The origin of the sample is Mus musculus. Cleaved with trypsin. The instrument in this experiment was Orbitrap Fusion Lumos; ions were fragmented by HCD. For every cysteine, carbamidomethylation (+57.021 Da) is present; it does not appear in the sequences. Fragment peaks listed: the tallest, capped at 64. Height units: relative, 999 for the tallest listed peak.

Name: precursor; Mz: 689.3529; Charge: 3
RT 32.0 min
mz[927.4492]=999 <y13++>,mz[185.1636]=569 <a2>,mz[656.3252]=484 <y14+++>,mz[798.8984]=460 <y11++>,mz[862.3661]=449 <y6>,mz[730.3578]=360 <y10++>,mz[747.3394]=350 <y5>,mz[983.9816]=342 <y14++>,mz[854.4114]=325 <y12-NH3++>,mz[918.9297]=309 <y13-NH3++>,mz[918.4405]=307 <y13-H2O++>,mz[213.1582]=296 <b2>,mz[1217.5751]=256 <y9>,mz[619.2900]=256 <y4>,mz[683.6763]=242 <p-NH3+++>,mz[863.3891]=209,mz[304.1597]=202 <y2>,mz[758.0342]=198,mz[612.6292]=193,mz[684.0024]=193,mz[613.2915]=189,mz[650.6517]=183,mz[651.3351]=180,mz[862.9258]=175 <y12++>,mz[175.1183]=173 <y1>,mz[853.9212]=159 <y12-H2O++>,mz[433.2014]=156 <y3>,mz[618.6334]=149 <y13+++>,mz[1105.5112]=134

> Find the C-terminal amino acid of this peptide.
R, arginine.

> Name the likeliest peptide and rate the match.
VLEQHK(gg)LNKDQWEER
Reliability: 0.85
Alternative assignments: VLEQHKLNK(gg)DQWEER (confidence 0.15)